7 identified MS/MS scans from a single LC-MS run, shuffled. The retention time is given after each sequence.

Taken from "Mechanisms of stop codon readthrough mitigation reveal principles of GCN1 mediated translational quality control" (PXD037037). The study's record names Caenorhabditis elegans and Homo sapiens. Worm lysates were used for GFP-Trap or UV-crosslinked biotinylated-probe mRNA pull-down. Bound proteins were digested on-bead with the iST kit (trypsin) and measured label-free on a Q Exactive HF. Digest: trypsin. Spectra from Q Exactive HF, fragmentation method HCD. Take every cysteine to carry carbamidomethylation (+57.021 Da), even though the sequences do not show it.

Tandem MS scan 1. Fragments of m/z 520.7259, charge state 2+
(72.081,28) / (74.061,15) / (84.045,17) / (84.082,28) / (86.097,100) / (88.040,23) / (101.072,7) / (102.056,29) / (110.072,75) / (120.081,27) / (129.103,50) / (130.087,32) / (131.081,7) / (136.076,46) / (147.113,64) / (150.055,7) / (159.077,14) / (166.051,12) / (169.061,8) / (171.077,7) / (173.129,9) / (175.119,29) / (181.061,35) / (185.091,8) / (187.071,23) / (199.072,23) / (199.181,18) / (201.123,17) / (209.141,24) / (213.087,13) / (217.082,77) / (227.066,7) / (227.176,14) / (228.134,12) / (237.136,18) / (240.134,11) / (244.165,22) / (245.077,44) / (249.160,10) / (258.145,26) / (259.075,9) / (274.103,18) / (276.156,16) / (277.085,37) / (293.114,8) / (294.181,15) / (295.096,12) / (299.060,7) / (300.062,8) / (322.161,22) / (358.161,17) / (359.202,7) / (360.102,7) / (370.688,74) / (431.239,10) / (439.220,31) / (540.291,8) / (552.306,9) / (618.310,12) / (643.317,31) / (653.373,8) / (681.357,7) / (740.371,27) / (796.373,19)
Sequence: DEDEIYEK 99%
Marked peaks:
84.05: Imm-E-H2O
84.08: Imm-K-NH3
86.10: Imm-L/I
88.04: a1+
102.06: Imm-E
129.10: y1-H2O+
130.09: y1-NH3+
136.08: Imm-Y
147.11: y1+
217.08: a2+
227.07: b2-H2O+
245.08: b2+
258.15: y2-H2O+
276.16: y2+
358.16: DEI internal
360.10: b3+
439.22: y3+
552.31: y4+
796.37: y6+
Eluted at 35.0 min

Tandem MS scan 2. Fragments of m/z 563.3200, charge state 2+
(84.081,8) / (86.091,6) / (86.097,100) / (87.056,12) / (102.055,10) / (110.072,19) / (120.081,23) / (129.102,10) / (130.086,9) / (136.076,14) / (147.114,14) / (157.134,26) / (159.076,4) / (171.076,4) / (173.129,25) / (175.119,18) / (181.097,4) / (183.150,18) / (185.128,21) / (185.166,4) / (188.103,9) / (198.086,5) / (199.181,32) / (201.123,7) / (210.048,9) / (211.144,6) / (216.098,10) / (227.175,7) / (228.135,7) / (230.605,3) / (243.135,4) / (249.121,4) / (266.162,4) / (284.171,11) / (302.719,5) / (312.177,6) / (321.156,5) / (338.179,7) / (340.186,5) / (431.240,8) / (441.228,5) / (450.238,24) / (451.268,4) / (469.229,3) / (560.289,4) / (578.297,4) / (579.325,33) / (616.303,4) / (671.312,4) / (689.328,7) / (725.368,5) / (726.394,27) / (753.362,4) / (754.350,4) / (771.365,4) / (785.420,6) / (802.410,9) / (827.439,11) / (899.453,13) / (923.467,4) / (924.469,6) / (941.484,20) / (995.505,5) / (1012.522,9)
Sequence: LLPLEEFHK 99%
Marked peaks:
84.08: Imm-K-NH3
86.10: Imm-L/I
102.06: Imm-E
110.07: Imm-H
120.08: Imm-F
129.10: y1-H2O+
130.09: y1-NH3+
147.11: y1+
183.15: LP-CO internal
199.18: a2+
211.14: LP internal
227.18: b2+
243.14: LE internal
266.16: y2-H2O+
284.17: y2+
340.19: PLE internal
431.24: y3+
441.23: y7-H2O++
450.24: y7++
469.23: PLEE internal
560.29: y4+
616.30: PLEEF internal
671.31: y5-H2O+
689.33: y5+
753.36: PLEEFH internal
802.41: y6+
899.45: y7+
995.51: y8-NH3+
Another precursor seems to contribute: LANTFGALYR (2+, m/z 563.31): y1+ 175.12, b2+ 185.13, y3+ 451.27, y5+ 579.33, y6+ 726.39, y7+ 827.44, y8+ 941.48, y9+ 1012.52
Eluted at 94.7 min

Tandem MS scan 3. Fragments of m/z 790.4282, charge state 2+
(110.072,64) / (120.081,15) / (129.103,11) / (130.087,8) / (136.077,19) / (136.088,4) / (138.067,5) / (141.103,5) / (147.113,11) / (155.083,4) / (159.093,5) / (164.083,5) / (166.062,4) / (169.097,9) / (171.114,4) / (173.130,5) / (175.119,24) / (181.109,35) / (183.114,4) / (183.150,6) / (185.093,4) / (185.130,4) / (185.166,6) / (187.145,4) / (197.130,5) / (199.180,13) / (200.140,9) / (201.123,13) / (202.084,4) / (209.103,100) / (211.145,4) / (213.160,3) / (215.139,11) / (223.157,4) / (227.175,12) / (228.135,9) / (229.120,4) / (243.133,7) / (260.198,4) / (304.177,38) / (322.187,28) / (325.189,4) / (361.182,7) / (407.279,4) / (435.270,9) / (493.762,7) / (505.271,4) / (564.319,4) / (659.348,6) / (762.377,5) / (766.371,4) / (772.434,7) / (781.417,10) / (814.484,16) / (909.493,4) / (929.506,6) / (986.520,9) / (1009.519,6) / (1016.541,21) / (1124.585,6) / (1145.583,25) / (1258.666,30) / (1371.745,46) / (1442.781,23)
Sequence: HALLESDINIIGER 99%
Marked peaks:
110.07: Imm-H
171.11: IG internal
175.12: y1+
181.11: a2+
185.13: AL internal
199.18: LL-CO internal
200.14: IN-CO internal
201.12: DI-CO internal
209.10: b2+
215.14: LE-CO internal
227.18: LL internal
228.14: IN internal
229.12: DI internal
243.13: LE internal
304.18: b3-H2O+
322.19: b3+
361.18: y3+
407.28: a4+
435.27: b4+
564.32: b5+
766.37: b7+
781.42: parent-H2O++
814.48: y7+
929.51: y8+
1016.54: y9+
1145.58: y10+
1258.67: y11+
1371.75: y12+
1442.78: y13+
Eluted at 111.7 min

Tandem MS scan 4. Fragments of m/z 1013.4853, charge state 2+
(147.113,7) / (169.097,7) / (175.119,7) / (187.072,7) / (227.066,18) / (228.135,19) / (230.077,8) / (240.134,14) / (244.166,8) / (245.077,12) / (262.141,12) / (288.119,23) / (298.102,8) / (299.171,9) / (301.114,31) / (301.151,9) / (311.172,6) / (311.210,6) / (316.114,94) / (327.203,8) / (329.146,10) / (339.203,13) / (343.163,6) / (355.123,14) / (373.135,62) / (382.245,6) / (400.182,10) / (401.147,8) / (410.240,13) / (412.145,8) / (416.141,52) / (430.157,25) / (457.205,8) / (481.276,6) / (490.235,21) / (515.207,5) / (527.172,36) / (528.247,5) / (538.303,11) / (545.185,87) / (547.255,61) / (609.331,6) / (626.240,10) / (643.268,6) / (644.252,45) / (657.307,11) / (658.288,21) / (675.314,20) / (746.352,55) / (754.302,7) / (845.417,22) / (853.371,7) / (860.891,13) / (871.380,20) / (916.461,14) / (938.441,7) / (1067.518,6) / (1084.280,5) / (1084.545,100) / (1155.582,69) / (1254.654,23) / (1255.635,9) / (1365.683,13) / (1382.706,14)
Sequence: [+42.0106]-SDAGGDVQVAPAAVAQGPMDK 99%
Marked peaks:
147.11: y1+
169.10: AP internal
187.07: DA internal
227.07: b2-H2O+
228.14: VQ internal
230.08: GGD internal
240.13: APA internal
245.08: b2+
262.14: y2+
288.12: a3+
298.10: b3-H2O+
299.17: QVA internal
301.11: DAGG internal
311.17: APAA internal
316.11: b3+
327.20: VQV internal
329.15: GGDV internal
339.20: VAPA internal
343.16: DVQ internal
355.12: b4-H2O+
373.14: b4+
400.18: GDVQ internal
401.15: GPMD internal
410.24: PAAVA internal
412.15: b5-H2O+
430.16: b5+
490.24: y4+
527.17: b6-H2O+
538.30: PAAVAQ internal
545.19: b6+
547.26: y5+
626.24: b7-H2O+
644.25: b7+
657.31: y6-H2O+
658.29: y6-NH3+
675.31: y6+
746.35: y7+
754.30: b8-H2O+
845.42: y8+
853.37: b9-H2O+
871.38: b9+
916.46: y9+
1067.52: y11-NH3+
1084.55: y11+
1155.58: y12+
1254.65: y13+
1365.68: y14-NH3+
1382.71: y14+
Eluted at 108.5 min

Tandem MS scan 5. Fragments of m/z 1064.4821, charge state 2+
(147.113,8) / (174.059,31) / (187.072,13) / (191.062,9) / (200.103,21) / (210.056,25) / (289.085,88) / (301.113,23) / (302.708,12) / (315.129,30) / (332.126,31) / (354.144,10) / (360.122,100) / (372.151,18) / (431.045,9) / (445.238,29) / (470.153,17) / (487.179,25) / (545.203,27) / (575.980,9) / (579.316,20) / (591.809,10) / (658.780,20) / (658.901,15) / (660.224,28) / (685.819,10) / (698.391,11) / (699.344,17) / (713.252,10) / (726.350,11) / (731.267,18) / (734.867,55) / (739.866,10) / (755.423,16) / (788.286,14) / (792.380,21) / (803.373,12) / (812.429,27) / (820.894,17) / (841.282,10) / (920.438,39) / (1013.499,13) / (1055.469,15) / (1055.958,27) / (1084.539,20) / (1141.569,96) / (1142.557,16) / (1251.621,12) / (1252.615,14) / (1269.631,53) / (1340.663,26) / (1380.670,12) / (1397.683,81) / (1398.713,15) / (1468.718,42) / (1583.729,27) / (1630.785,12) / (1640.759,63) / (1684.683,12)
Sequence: [+42.0106]-MDAQGDAGAQGGSQGGPRPSNK 99%
Marked peaks:
147.11: y1+
174.06: b1+
187.07: DA internal
200.10: AQ internal
289.09: b2+
301.11: QGD internal
315.13: DAQ internal
332.13: a3+
360.12: b3+
372.15: DAQG internal
445.24: y4+
545.20: b5+
660.22: b6+
698.39: y6+
699.34: y15++
713.25: b7-H2O+
726.35: y16-NH3++
731.27: b7+
734.87: y16++
755.42: y7+
788.29: b8+
792.38: y17++
812.43: y8+
820.89: y18++
920.44: y20++
1055.47: parent-H2O++
1055.96: parent-NH3++
1084.54: y11+
1141.57: y12+
1251.62: y13-H2O+
1252.62: y13-NH3+
1269.63: y13+
1340.66: y14+
1380.67: y15-NH3+
1397.68: y15+
1468.72: y16+
1583.73: y17+
1640.76: y18+
Eluted at 39.9 min

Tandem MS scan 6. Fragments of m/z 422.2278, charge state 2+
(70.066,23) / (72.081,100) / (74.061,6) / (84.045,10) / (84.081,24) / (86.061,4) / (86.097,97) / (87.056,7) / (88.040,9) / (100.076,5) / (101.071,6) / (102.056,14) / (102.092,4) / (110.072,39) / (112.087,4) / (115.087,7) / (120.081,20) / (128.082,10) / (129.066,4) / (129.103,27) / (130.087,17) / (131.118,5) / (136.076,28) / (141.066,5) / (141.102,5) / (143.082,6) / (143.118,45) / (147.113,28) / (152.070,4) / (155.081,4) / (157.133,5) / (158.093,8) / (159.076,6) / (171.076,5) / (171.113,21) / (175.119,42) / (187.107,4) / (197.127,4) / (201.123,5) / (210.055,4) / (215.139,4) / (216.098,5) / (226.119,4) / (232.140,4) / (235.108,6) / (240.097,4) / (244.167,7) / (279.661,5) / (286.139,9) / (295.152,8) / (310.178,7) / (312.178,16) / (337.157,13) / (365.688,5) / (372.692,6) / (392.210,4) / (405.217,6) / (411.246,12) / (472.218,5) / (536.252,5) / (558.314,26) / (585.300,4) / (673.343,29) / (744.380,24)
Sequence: VADFVHR 99%
Marked peaks:
72.08: Imm-V
88.04: Imm-D
110.07: Imm-H
112.09: Imm-R-NH3
120.08: Imm-F
143.12: a2+
158.09: y1-NH3+
171.11: b2+
175.12: y1+
279.66: y4++
286.14: b3+
295.15: y2-NH3+
312.18: y2+
372.69: y6++
411.25: y3+
558.31: y4+
673.34: y5+
744.38: y6+
Eluted at 31.3 min

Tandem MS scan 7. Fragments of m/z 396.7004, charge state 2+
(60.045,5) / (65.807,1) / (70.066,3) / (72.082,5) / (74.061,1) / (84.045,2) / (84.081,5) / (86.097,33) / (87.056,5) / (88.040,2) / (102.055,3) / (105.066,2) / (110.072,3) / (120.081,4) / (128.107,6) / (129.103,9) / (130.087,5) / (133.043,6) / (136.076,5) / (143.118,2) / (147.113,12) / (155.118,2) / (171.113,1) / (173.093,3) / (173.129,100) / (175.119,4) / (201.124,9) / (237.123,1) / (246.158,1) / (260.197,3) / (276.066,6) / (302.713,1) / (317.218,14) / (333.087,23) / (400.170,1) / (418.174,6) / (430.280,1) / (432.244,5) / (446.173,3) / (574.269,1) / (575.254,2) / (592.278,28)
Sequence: SICDGLK 99%
Marked peaks:
60.05: a1+
84.08: Imm-K-NH3
86.10: Imm-L/I
88.04: Imm-D
129.10: y1-H2O+
130.09: y1-NH3+
133.04: Imm-C(cam)
143.12: GL-CO internal
147.11: y1+
171.11: GL internal
173.13: a2+
201.12: b2+
260.20: y2+
276.07: CD internal
317.22: y3+
333.09: CDG internal
432.24: y4+
446.17: ICDG internal
574.27: y5-H2O+
575.25: y5-NH3+
592.28: y5+
Eluted at 35.1 min